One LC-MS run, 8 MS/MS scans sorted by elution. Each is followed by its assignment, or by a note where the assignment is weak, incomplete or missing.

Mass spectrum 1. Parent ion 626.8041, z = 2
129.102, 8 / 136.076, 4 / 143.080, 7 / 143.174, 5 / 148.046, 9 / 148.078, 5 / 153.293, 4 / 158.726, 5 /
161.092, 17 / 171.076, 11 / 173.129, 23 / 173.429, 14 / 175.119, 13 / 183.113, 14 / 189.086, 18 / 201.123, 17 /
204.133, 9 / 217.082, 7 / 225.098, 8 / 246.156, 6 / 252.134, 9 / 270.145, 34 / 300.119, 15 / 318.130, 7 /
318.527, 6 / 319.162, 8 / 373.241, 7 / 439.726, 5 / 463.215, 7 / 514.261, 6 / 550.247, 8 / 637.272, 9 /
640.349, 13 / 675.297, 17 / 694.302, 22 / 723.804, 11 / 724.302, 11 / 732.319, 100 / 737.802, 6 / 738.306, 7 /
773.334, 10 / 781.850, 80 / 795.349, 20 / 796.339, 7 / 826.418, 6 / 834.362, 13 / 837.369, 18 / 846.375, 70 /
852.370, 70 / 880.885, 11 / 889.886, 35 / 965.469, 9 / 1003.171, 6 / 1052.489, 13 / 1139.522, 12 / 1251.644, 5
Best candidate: LSSLGTGSSSGN(+0.98)GK
Confidence: secure
Peaks accounted for:
852.370: y10
270.145: b3-H2O
173.129: a2
694.302: y8
795.349: y9
201.123: b2
183.113: b2-H2O
1052.489: y12
834.362: y10-H2O
1139.522: y13
637.272: y7
965.469: y11
204.133: y2
129.102: y1-H2O
550.247: y6
319.162: y3
463.215: y5

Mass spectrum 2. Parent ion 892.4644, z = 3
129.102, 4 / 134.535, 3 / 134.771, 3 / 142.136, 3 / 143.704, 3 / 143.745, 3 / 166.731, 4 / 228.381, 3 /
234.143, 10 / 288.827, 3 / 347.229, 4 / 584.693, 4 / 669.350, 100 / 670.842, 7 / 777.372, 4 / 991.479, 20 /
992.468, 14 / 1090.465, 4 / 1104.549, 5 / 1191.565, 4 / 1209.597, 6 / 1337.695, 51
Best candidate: unknown

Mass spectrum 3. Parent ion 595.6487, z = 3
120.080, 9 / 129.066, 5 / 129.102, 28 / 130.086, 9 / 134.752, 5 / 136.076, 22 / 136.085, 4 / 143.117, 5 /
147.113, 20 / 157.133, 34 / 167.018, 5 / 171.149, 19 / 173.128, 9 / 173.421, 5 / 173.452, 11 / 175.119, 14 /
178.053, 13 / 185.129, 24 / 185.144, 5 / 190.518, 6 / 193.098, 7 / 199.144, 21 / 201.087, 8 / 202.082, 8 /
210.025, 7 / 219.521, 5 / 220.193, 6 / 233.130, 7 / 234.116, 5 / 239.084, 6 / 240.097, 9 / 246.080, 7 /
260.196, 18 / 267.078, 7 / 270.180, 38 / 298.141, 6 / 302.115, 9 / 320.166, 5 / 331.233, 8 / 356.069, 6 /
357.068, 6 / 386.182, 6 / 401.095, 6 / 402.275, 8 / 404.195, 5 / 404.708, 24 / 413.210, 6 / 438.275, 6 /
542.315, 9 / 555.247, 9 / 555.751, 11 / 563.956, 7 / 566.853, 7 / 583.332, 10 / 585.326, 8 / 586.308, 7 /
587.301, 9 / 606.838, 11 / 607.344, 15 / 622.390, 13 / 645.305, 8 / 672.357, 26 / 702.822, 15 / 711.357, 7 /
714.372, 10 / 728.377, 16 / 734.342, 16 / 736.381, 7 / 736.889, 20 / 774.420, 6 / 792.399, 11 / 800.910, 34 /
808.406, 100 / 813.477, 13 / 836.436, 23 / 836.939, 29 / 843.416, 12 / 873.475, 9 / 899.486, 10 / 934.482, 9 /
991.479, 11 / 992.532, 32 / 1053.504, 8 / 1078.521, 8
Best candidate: LAQ(+0.98)QMENRPSVQAALK
Confidence: uncertain
Other contenders: LAQQ(+0.98)MENRPSVQAALK - uncertain
Peaks accounted for (best match):
800.910: y14^2+
157.133: a2
836.939: y15^2+ iso1
129.102: y1-H2O
672.357: y12^2+
185.129: b2
836.436: y15^2+
147.113: y1
260.196: y2
607.344: y11^2+ iso1
813.477: y8
792.399: y14-NH3^2+
606.838: y11^2+
542.315: y10^2+
130.086: y1-NH3
331.233: y3
402.275: y4
736.381: y13^2+

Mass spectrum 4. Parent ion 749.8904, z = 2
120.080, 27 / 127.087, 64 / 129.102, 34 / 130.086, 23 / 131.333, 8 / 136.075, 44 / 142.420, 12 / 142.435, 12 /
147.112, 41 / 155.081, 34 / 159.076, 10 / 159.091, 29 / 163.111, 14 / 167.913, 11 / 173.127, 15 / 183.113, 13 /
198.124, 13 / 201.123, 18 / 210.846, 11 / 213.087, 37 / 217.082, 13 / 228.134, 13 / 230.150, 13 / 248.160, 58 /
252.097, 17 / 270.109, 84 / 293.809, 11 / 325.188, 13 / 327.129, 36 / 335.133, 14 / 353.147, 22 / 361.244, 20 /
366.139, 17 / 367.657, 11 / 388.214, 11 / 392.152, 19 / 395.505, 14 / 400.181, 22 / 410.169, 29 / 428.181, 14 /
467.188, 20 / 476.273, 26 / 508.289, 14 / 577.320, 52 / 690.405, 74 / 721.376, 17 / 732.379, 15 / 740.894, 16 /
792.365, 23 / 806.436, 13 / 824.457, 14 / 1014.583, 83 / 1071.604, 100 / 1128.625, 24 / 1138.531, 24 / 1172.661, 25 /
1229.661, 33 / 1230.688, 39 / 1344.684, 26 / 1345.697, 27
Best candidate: GPDGTGPNILTDITK
Confidence: secure
Peaks accounted for:
1071.604: y10
270.109: b3
1014.583: y9
690.405: y6
127.087: a2
248.160: y2
577.320: y5
147.112: y1
213.087: PD internal
327.129: b4
129.102: y1-H2O
155.081: b2
1229.661: y12
410.169: b5-H2O
1345.697: y13 iso1
1344.684: y13
476.273: y4
1172.661: y11
1138.531: b12
130.086: y1-NH3
792.365: b9-NH3
400.181: a5
467.188: b6-H2O
361.244: y3
721.376: y14^2+
252.097: b3-H2O
740.894: precursor-H2O^2+
428.181: b5
217.082: TD internal
230.150: y2-H2O
325.188: PNI internal
228.134: NI internal
159.076: GT internal

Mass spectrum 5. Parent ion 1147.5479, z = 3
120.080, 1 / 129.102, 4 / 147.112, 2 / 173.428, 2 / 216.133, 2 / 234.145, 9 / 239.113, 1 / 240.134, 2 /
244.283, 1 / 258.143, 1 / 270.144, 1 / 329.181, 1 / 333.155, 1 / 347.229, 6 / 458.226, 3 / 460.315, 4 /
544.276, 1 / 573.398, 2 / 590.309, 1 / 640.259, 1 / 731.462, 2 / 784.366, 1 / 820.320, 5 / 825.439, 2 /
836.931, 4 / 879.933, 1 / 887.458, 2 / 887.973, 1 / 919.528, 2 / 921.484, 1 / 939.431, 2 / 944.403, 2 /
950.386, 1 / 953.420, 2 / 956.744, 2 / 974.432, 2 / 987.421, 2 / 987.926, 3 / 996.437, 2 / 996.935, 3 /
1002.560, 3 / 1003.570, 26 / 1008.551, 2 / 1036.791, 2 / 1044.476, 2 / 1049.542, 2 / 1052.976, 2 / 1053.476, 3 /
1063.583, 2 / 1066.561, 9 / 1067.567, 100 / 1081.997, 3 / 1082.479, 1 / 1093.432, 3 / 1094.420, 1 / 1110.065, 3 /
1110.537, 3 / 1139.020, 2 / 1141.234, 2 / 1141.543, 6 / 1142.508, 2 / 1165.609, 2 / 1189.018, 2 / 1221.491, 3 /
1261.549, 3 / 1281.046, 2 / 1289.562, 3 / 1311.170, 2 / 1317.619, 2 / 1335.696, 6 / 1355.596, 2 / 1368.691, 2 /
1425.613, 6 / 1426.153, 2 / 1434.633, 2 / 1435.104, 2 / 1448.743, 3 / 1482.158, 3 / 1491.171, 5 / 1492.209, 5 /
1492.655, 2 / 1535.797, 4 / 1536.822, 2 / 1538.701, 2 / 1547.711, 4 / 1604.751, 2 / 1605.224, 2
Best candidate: KEAESC(+57.02)DC(+57.02)LQGFQ(+0.98)LTHSLGGGTGSGMGTLLISK
Confidence: favoured
Other contenders: KEAESC(+57.02)DC(+57.02)LQ(+0.98)GFQLTHSLGGGTGSGMGTLLISK - outside chance; KEAESC(+57.02)DC(+57.02)LQ(+0.98)GFQLTHSLGGGTGSGMGTLLLSK - outside chance; KEAESC(+57.02)DC(+57.02)LQGFQLTHSLGGGTGSGMGTLLISK at M+1 - outside chance
Peaks accounted for (best match):
234.145: y2
347.229: y3
1425.613: b28-H2O^2+
1335.696: y15
1141.543: precursor-H2O^3+
1492.209: y29^2+
1491.171: b29^2+
820.320: b7
460.315: y4
1547.711: b30^2+
129.102: y1-H2O
836.931: y18^2+
1535.797: y17
996.935: b17^2+
1261.549: b24^2+
1093.432: b9
1053.476: b18^2+
1221.491: b10
1482.158: b29-H2O^2+
1081.997: b19^2+
458.226: b4
987.926: b17-H2O^2+
573.398: y5
1044.476: b18-H2O^2+
1281.046: b25-H2O^2+
731.462: y7
1165.609: y24-H2O^2+
953.420: b16^2+
1311.170: y26^2+
1355.596: b26^2+
1368.691: y27^2+
147.112: y1
1139.020: b21^2+
1434.633: b28^2+
1538.701: b30-H2O^2+
944.403: b16-H2O^2+
1063.583: y11
216.133: y2-H2O
919.528: y9
887.458: y19^2+
240.134: b2-H2O
329.181: b3
120.080: immonium F
333.155: QGF internal
258.143: b2

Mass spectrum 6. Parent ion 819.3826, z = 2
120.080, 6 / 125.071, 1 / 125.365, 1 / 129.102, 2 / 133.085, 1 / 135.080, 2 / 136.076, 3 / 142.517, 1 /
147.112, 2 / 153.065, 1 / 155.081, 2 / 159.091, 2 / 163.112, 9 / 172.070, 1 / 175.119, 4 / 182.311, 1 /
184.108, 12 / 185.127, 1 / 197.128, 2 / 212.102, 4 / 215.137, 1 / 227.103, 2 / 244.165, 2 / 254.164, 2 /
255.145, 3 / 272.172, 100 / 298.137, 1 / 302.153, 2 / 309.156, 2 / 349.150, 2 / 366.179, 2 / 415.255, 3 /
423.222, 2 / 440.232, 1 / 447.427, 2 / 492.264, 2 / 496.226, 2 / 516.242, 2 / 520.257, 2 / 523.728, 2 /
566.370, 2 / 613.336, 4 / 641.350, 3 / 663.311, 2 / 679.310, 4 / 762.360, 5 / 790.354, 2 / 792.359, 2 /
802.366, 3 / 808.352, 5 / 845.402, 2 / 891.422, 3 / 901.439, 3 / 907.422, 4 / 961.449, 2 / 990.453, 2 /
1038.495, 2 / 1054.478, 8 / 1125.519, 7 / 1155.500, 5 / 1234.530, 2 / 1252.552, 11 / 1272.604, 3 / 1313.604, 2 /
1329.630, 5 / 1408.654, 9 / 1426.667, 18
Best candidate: no confident match

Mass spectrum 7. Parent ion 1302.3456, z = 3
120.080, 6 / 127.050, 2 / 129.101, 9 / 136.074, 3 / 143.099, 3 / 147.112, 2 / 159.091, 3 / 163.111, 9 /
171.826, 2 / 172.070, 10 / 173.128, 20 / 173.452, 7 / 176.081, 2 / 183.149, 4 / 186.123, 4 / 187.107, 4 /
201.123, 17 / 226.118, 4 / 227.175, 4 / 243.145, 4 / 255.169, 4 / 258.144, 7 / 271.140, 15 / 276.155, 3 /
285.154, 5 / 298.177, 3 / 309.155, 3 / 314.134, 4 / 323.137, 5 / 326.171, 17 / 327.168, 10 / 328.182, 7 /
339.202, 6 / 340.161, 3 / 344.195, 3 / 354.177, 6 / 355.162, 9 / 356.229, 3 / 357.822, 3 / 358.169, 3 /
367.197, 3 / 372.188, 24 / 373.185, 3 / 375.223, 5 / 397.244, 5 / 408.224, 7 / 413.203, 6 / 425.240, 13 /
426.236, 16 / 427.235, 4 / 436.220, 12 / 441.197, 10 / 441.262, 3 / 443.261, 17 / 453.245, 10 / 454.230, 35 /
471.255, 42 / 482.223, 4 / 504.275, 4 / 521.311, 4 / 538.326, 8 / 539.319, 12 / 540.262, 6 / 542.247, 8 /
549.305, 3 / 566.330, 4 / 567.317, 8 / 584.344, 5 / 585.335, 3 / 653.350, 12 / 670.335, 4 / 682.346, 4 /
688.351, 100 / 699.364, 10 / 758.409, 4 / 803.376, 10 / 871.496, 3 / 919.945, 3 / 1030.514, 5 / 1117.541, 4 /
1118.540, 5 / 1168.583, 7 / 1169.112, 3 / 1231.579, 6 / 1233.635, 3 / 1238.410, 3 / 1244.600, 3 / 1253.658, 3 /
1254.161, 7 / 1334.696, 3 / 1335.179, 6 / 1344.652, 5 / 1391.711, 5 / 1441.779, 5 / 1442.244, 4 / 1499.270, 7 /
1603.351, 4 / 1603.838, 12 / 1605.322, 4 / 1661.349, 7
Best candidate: SLGNVIDPLDVIYGISLQGLHN(+0.98)QLLNSNLDPSEVEK
Confidence: favoured
Other contenders: SLGNVIDPLDVIYGISLQGLHNQ(+0.98)LLNSNLDPSEVEK - outside chance; SLGNVIDPLDVIYGISLQ(+0.98)GLHNQLLNSNLDPSEVEK - outside chance
Peaks accounted for (best match):
688.351: y6
471.255: b5
454.230: b5-NH3
372.188: b4
173.128: a2
443.261: a5
326.171: IDP internal
201.123: b2
271.140: GNV internal
425.240: VIDP internal
1603.838: y29^2+
453.245: b5-H2O
699.364: b7
172.070: GN internal
441.197: DPLD internal
803.376: y7
355.162: b4-NH3
129.101: y1-H2O
538.326: PLDVI internal
542.247: PSEVE internal
567.317: b6-NH3
1661.349: y30^2+
258.144: b3
1168.583: y21^2+
1254.161: y23^2+ iso1
1335.179: y24^2+
1231.579: y11
413.203: LDPS internal
354.177: b4-H2O
584.344: b6
1118.540: y10 iso1
1391.711: y25^2+
1344.652: y12
375.223: y3
1030.514: y9
285.154: LGN internal
670.335: y6-H2O
682.346: b7-NH3
314.134: PSE internal
566.330: b6-H2O
504.275: y4
1117.541: y10
227.175: LL internal
1253.658: y23^2+
276.155: y2
344.195: a4
136.074: immonium Y
147.112: y1

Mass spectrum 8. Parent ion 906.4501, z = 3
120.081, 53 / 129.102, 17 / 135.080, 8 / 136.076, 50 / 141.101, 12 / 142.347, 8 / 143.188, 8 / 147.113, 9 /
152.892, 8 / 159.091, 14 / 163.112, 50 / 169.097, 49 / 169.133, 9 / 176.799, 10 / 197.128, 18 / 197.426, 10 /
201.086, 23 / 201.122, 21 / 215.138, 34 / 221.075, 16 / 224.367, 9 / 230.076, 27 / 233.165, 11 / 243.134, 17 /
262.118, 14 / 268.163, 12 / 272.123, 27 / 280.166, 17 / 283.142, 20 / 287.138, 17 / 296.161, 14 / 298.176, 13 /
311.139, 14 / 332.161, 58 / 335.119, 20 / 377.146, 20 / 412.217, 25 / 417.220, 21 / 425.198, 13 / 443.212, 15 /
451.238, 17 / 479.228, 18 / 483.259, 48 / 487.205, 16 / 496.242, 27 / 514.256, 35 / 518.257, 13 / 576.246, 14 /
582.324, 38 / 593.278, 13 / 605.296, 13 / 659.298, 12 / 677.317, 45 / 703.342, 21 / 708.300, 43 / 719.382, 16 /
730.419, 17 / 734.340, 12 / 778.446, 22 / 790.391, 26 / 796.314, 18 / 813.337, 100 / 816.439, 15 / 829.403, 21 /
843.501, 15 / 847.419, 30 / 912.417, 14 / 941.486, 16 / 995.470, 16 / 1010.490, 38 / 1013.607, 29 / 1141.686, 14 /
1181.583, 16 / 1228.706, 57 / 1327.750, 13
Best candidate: EIAEAYLGYPVTNAVITVPAYFNDS
Confidence: probable
Peaks accounted for:
813.337: y7
332.161: PAY internal
120.081: immonium F
136.076: immonium Y
483.259: PVTNA internal
677.317: b6
708.300: PAYFND internal
582.324: PVTNAV internal
1010.490: b9
514.256: b5
215.138: a2
847.419: b8
496.242: b5-H2O
272.123: AEA internal
790.391: b7
412.217: PVTN internal
829.403: b8-H2O
335.119: y3
377.146: FND internal
479.228: PAYF internal
796.314: y7-NH3
280.166: PVT-H2O internal
243.134: b2
221.075: y2
443.212: b4
912.417: y8
296.161: b3-H2O
425.198: b4-H2O
298.176: PVT internal
268.163: VPA internal
659.298: b6-H2O

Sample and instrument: Organism(s): Homo sapiens. The study asks how the antiviral protein viperin affects cholesterol biosynthesis and which proteins it binds. FLAG-tagged viperin or empty vector was expressed in HEK293T cells, and anti-FLAG immunoprecipitates were analysed by label-free proteomics in triplicate to define the viperin interactome. Recorded for this sample: strain: HEK293T; material: cells; genotype: 3x-FLAG empty vector; treatment: anti-FLAG pull-down; extract: anti-FLAG immunoprecipitation. Digested with trypsin. The instrument was Orbitrap Fusion, and the fragmentation method was HCD.